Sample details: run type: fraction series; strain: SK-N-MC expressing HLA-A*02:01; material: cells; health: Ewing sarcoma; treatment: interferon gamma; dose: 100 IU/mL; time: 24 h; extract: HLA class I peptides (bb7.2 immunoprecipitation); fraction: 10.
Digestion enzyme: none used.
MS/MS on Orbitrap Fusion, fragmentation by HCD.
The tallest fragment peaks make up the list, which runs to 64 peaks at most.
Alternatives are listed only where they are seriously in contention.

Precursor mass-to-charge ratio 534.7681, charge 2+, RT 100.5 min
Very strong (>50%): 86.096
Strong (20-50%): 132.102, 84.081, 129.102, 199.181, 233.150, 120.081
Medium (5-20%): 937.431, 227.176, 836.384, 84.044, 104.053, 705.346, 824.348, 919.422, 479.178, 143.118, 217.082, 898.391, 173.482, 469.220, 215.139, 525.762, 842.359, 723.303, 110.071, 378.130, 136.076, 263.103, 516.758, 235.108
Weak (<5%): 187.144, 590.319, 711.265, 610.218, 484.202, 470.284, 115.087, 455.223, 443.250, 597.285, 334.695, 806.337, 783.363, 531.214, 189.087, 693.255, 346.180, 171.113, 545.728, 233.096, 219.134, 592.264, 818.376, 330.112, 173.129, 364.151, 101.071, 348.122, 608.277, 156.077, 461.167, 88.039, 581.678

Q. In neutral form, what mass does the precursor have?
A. 1067.522 Da, found by subtracting 1.00728 from the m/z and multiplying the difference by 2.

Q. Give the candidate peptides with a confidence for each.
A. IITDFDMTL
ID confidence: 99%
Also possible: -

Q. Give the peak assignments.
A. 86.10: imm(L/I), 132.10: y1+, 199.18: a2+, 233.15: y2+, 120.08: imm(F), 937.43: b8+, 227.18: b2+, 836.38: b7+, 104.05: imm(M), 705.35: b6+, 824.35: y7-H2O+, 919.42: b8-H2O+, 479.18: TDFD internal, 217.08: TD internal, 215.14: y2-H2O+, 525.76: precursor-H2O++, 842.36: y7+, 723.30: y6-H2O+, 378.13: DFD internal, 263.10: DF internal, 235.11: DF-CO internal, 590.32: b5+, 443.25: b4+, 189.09: TD-CO internal, 346.18: y3-H2O+, 233.10: MT internal, 818.38: b7-H2O+, 330.11: DMT-H2O internal, 364.15: TDF internal, 348.12: DMT internal, 608.28: y5-H2O+, 88.04: imm(D)

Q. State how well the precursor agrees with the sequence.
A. Using the theoretical m/z of 534.7677, one obtains an error of +0.7 ppm.

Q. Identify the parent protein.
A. Cytosolic 5'-nucleotidase 3A (NT5C3A, Q9H0P0), residues 85 to 93.